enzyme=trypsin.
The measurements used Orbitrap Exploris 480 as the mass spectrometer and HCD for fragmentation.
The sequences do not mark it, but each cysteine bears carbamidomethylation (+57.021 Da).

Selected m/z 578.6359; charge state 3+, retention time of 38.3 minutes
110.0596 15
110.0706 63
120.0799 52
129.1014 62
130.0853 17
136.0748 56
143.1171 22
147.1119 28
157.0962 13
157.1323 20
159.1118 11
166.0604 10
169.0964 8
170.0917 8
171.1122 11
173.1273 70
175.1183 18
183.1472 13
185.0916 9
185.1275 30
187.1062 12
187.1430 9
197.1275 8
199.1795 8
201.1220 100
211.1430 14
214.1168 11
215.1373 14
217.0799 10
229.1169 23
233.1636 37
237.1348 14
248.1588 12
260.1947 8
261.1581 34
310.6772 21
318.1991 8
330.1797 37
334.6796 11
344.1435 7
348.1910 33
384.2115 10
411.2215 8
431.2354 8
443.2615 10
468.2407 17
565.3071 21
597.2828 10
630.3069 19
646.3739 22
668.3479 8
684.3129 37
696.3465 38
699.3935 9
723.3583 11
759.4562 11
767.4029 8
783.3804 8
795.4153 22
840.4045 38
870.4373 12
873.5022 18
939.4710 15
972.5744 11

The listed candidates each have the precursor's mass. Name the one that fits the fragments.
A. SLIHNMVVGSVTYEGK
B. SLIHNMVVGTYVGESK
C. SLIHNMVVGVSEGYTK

C: SLIHNMVVGVSEGYTK. Compare the matched b and y ions: 10 for A, 9 for B and 13 for C.

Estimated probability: 99%
Fragment ions: 110.0706 (immonium H), 129.1014 (y1-H2O), 130.0853 (y1-NH3), 136.0748 (immonium Y), 147.1119 (y1), 157.0962 (int(VG)), 159.1118 (int(VS-CO)), 169.0964 (int(VS-H2O)), 173.1273 (a2), 187.1062 (int(VS)), 201.1220 (b2), 217.0799 (int(SE)), 248.1588 (y2), 330.1797 (int(MVV)), 411.2215 (y3), 468.2407 (y4), 565.3071 (b5), 597.2828 (y5), 668.3479 (a6), 684.3129 (y6), 696.3465 (b6), 783.3804 (y7), 795.4153 (b7), 840.4045 (y8), 939.4710 (y9)